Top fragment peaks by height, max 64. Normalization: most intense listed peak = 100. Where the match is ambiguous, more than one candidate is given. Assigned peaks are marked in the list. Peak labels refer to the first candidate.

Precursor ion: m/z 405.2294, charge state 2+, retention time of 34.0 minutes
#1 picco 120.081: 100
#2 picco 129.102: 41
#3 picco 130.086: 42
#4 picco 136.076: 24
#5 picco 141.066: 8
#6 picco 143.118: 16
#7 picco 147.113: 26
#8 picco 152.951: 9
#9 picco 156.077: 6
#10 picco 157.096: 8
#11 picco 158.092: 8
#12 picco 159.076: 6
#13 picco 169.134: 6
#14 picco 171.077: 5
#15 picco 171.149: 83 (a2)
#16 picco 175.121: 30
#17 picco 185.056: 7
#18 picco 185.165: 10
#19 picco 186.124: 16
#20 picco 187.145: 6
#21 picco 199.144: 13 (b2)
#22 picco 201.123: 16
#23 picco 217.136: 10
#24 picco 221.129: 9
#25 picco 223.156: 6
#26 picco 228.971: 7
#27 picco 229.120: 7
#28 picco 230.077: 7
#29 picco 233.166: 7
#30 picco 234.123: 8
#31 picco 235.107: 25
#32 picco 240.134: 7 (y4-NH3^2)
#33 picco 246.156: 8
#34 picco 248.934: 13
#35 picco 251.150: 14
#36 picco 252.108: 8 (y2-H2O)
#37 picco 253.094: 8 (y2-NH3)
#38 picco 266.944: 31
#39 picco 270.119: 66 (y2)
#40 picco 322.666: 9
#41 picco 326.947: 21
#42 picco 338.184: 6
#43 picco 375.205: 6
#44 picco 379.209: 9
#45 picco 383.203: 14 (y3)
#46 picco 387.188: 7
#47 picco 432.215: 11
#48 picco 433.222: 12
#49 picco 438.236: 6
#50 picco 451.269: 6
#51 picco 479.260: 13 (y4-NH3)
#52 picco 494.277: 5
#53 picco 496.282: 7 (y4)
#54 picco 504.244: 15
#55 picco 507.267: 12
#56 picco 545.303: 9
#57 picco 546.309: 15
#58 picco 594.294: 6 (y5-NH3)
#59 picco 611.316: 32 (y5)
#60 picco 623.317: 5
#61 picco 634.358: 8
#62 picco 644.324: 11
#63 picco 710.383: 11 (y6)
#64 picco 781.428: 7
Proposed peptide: VVDILHN
Estimated probability: 0.99
PTMs: none; Elemental formula: C36H60N10O11; Theoretical neutral mass: 808.4443 Da; Share of listed intensity explained: 27%; Bond coverage: 5 of 6; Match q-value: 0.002; Order taken from the database: H6-N7

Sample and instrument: Sample details: organism: Metallosphaera javensis; material: whole cells; treatment: none (host monoculture). Enzymatic digestion was performed using trypsin. MS2 spectra: HCD, acquired on Orbitrap Exploris 480.